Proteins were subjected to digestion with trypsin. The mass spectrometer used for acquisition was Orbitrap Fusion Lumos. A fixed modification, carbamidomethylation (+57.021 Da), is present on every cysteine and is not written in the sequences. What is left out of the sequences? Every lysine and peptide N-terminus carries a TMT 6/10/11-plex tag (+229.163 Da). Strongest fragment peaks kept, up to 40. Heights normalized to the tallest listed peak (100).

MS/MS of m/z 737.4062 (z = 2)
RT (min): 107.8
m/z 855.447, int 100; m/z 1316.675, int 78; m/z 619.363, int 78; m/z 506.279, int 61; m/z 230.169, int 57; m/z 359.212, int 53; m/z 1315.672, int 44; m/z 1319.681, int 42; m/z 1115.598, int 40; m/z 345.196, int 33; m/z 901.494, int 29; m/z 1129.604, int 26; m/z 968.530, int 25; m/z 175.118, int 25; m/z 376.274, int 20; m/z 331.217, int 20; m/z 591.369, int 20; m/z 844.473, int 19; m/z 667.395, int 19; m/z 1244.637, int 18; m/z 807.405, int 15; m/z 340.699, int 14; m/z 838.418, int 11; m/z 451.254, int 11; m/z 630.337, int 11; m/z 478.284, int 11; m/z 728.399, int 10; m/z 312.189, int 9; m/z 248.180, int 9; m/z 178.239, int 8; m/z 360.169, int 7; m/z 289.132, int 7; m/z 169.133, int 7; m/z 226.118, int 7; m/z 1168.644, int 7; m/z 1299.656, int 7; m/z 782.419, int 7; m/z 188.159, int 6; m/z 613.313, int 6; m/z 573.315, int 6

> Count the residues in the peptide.
The peptide is 11 residues long.

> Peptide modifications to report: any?
No, none.

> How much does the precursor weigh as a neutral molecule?
The m/z less the proton mass (1.00728), all multiplied by 2, is 1472.798 Da.

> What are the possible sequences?
EFLPQGPVAMR
Certainty: near certain

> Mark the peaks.
y1 (175.118) | y5 (573.315) | y6 (630.337) | y8 (855.447) | y9 (968.530) | y10 (1115.598) | b1 (359.212) | b2 (506.279) | b3 (619.363) | b5 (844.473) | b6 (901.494) | b9 (1168.644) | y2-NH3 (289.132) | y3-NH3 (360.169) | y6-NH3 (613.313) | y8-NH3 (838.418) | a1 (331.217) | a2 (478.284) | a3 (591.369) | precursor-H2O++ (728.399) | int. PQ (226.118) | tag ion (230.169)

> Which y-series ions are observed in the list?
y1, y5, y6, y8, y9 and y10.